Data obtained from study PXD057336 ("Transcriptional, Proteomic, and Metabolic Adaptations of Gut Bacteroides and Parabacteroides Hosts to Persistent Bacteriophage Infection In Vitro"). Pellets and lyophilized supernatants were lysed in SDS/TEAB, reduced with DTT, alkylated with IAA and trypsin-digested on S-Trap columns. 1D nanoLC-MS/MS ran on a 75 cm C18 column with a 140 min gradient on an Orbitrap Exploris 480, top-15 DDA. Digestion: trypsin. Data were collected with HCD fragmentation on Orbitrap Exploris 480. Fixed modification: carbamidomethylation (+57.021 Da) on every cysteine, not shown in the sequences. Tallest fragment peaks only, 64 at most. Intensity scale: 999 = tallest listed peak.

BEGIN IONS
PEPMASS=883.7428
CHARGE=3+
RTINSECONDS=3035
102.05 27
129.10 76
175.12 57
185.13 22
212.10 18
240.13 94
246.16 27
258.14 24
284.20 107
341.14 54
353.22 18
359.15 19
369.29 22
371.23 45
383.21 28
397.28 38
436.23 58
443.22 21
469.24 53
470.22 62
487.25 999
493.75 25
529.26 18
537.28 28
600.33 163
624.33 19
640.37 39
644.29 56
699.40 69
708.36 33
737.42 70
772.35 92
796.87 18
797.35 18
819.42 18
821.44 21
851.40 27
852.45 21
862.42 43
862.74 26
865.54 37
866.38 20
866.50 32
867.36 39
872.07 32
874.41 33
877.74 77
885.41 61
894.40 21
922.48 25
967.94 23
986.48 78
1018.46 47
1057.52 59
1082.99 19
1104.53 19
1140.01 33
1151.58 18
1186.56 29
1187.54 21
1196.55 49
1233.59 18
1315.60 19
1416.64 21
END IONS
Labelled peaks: {"175.12": "y1 +R", "246.16": "y2 +A", "383.21": "y3 +H", "644.29": "y5 +NM(+15.99)", "772.35": "y6 +Q", "443.22": "y7(2+) +L", "986.48": "y8 +T", "493.75": "y8(2+)", "1057.52": "y9 +A", "529.26": "y9(2+)", "1186.56": "y10 +E", "1315.60": "y11 +E", "1416.64": "y12 +T", "894.40": "y15(2+) +NQE", "967.94": "y16(2+) +F", "1018.46": "y17(2+) +T", "1082.99": "y18(2+) +E", "1140.01": "y19(2+) +N", "1196.55": "y20(2+) +L", "258.14": "b2 +EK", "371.23": "b3 +L", "862.42": "b7", "1104.53": "b9 +NQ", "1233.59": "b10 +E", "796.87": "b13(2+) +TEE", "708.36": "y6-64", "821.44": "y7-64", "922.48": "y8-64", "1187.54": "y20-18(2+)", "240.13": "b2-18", "353.22": "b3-18", "102.05": "a1", "877.74": "parent-18(3+)", "341.14": "internal-QET-18", "359.15": "internal-QET"}
Call: EKLNETFNQETEEATLQNM(+15.99)HAR [99%]
Molecular formula: C109H173N33O42S; Precursor error: -2.7 ppm; Bond coverage: 18 of 21; Measured neutral mass: 2648.207 Da; Order not shown by the fragments: E1-K2, N8-Q9, N18-M19